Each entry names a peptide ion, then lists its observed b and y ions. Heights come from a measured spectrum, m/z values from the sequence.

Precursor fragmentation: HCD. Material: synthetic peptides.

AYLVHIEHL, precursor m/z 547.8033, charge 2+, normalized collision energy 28
- 648.35; 100% (y5)
- 747.41; 79% (y6)
- 235.11; 78% (b2)
- 860.50; 73% (y7)
- 348.19; 61% (b3)
- 430.75; 51% (y7++)
- 482.26; 35% (b8++)
- 512.28; 35% (y8++)
- 511.29; 33% (y4)
- 398.20; 28% (y3)
- 826.45; 24% (b7)
- 269.16; 22% (y2)
- 324.68; 20% (y5++)
- 374.21; 20% (y6++)
- 132.10; 18% (y1)
- 963.50; 13% (b8)
- 697.40; 11% (b6)
- 584.32; 10% (b5)
- 447.26; 7% (b4)

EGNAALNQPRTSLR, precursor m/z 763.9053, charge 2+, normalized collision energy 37
- 175.12; 100% (y1)
- 699.38; 87% (y13++)
- 301.11; 51% (b3)
- 372.15; 29% (b4)
- 476.28; 26% (y4)
- 443.19; 20% (b5)
- 1352.69; 17% (b13)
- 729.44; 15% (y6)
- 578.33; 15% (y10++)
- 375.24; 14% (y3)
- 429.25; 12% (y7++)
- 613.85; 12% (y11++)
- 670.87; 11% (y12++)
- 1239.61; 10% (b12)
- 542.81; 9% (y9++)
- 971.54; 9% (y8)
- 1051.53; 9% (b10)
- 187.07; 8% (b2)
- 288.20; 8% (y2)
- 1084.62; 4% (y9)
- 556.27; 4% (b6)
- 798.37; 4% (b8)
- 486.27; 3% (y8++)

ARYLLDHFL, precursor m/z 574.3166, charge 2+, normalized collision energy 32
- 732.40; 100% (b6)
- 435.24; 76% (b7++)
- 869.46; 39% (b7)
- 508.77; 16% (b8++)
- 279.17; 15% (y2)
- 617.38; 8% (b5)
- 416.23; 5% (y3)
- 504.29; 4% (b4)
- 531.26; 3% (y4)
- 228.15; 2% (b2)
- 920.49; 2% (y7)
- 644.34; 2% (y5)
- 366.71; 1% (b6++)
- 391.21; 1% (b3)
- 132.10; 1% (y1)
- 757.42; 1% (y6)
- 538.80; 1% (y8++)

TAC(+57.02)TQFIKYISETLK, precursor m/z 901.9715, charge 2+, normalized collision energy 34
- 147.11; 100% (y1)
- 853.47; 68% (y7)
- 981.56; 59% (y8)
- 577.32; 54% (y5)
- 1241.71; 51% (y10)
- 361.24; 50% (y3)
- 333.12; 45% (b3)
- 260.20; 40% (y2)
- 1094.65; 40% (y9)
- 173.09; 38% (b2)
- 690.40; 36% (y6)
- 490.29; 25% (y4)
- 1226.62; 25% (b10)
- 815.93; 24% (y13++)
- 1113.54; 24% (b9)
- 1470.82; 20% (y12)
- 709.30; 19% (b6)
- 562.23; 14% (b5)
- 1369.77; 14% (y11)
- 685.39; 13% (y11++)

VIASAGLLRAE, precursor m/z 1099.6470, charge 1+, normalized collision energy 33
- 881.56; 100% (b9)
- 499.29; 64% (b6)
- 612.37; 48% (b7)
- 952.59; 41% (b10)
- 213.16; 29% (b2)
- 284.20; 27% (b3)
- 442.27; 22% (b5)
- 658.39; 21% (y6)
- 375.20; 21% (y3)
- 488.28; 18% (y4)
- 729.43; 17% (y7)
- 371.23; 14% (b4)
- 725.46; 12% (b8)
- 816.46; 12% (y8)
- 887.49; 10% (y9)
- 601.37; 6% (y5)
- 219.10; 5% (y2)

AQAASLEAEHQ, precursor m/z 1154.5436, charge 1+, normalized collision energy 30
- 284.14; 100% (y2)
- 484.22; 53% (y4)
- 1008.47; 42% (b10)
- 613.26; 32% (y5)
- 413.18; 25% (y3)
- 813.37; 25% (y7)
- 871.42; 21% (b9)
- 271.14; 18% (b3)
- 726.34; 17% (y6)
- 955.45; 17% (y9)
- 671.34; 17% (b7)
- 742.37; 16% (b8)
- 884.41; 14% (y8)
- 200.10; 11% (b2)
- 342.18; 11% (b4)
- 147.08; 10% (y1)
- 429.21; 9% (b5)
- 542.29; 8% (b6)

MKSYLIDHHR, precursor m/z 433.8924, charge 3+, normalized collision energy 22
- 520.77; 100% (y8++)
- 584.81; 42% (y9++)
- 225.12; 14% (y3++)
- 564.26; 12% (y4)
- 260.14; 8% (b2)
- 449.24; 7% (y3)
- 477.25; 7% (y7++)
- 677.35; 6% (y5)
- 175.12; 6% (y1)
- 312.18; 6% (y2)
- 395.72; 5% (y6++)
- 623.32; 5% (b5)
- 790.43; 3% (y6)
- 851.43; 3% (b7)
- 282.64; 3% (y4++)
- 339.18; 2% (y5++)
- 563.28; 2% (b9++)
- 347.17; 2% (b3)
- 494.75; 1% (b8++)
- 426.22; 1% (b7++)
- 156.59; 1% (y2++)
- 736.41; 1% (b6)
- 1040.53; 1% (y8)
- 510.24; 1% (b4)
- 988.49; 1% (b8)

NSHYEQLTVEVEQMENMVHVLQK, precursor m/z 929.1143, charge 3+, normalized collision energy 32
- 624.38; 100% (y5)
- 872.39; 73% (b7)
- 1201.55; 73% (b10)
- 759.31; 63% (b6)
- 388.26; 61% (y3)
- 1097.58; 49% (y9)
- 1228.62; 49% (y10)
- 973.44; 47% (b8)
- 601.28; 46% (b10++)
- 339.14; 45% (b3)
- 487.32; 41% (y4)
- 723.45; 41% (y6)
- 968.53; 40% (y8)
- 631.25; 36% (b5)
- 502.20; 35% (b4)
- 487.22; 33% (b8++)
- 1072.51; 29% (b9)
- 147.11; 29% (y1)
- 1485.72; 28% (y12)
- 275.17; 27% (y2)
- 1356.68; 23% (y11)
- 1300.62; 19% (b11)
- 1429.66; 14% (b12)
- 536.76; 12% (b9++)
- 1584.79; 11% (y13)
- 614.81; 10% (y10++)
- 650.81; 10% (b11++)
- 436.70; 9% (b7++)
- 1713.83; 7% (y14)
- 678.84; 7% (y11++)
- 792.90; 7% (y13++)
- 1150.01; 7% (b19++)
- 484.77; 6% (y8++)
- 857.42; 6% (y14++)
- 549.29; 5% (y9++)
- 380.16; 5% (b6++)
- 1224.10; 5% (y20++)
- 1142.57; 4% (y19++)
- 1199.54; 4% (b20++)
- 1557.72; 4% (b13)
- 715.33; 4% (b12++)
- 1031.95; 4% (b17++)
- 779.36; 4% (b13++)
- 743.36; 4% (y12++)
- 844.88; 3% (b14++)
- 1078.05; 3% (y18++)
- 1014.02; 3% (y17++)
- 1292.63; 3% (y21++)
- 906.95; 2% (y15++)
- 1256.09; 2% (b21++)
- 1913.95; 2% (y16)
- 202.08; 2% (b2)
- 1812.90; 2% (y15)

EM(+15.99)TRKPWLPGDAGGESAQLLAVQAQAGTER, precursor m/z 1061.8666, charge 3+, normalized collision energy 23
- 1030.53; 100% (y10)
- 860.42; 82% (y8)
- 1063.53; 78% (y22++)
- 1077.54; 74% (b20++)
- 959.49; 65% (y9)
- 1143.61; 64% (y11)
- 1020.99; 58% (b19++)
- 1058.55; 46% (b8)
- 1113.05; 46% (b21++)
- 664.33; 45% (b11++)
- 964.45; 40% (b18++)
- 732.36; 38% (y7)
- 1162.59; 34% (b22++)
- 900.42; 23% (b17++)
- 661.33; 22% (y6)
- 1226.62; 21% (b23++)
- 1256.70; 21% (y12)
- 821.39; 19% (b15++)
- 1384.75; 18% (y13)
- 533.27; 16% (y5)
- 1262.14; 16% (b24++)
- 462.23; 15% (y4)
- 662.33; 12% (b5)
- 945.46; 12% (b7)
- 1120.07; 11% (y23++)
- 175.12; 10% (y1)
- 1455.79; 10% (y14)
- 1327.65; 9% (b11)
- 864.90; 9% (b16++)
- 1326.17; 7% (b25++)
- 1390.20; 7% (b27++)
- 699.85; 5% (b12++)
- 534.23; 4% (b4)

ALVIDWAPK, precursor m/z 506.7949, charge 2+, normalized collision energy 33
- 185.13; 100% (b2)
- 828.46; 90% (y7)
- 729.39; 89% (y6)
- 244.17; 74% (y2)
- 616.31; 53% (y5)
- 501.28; 30% (y4)
- 284.20; 26% (b3)
- 147.11; 20% (y1)
- 315.20; 20% (y3)
- 414.73; 4% (y7++)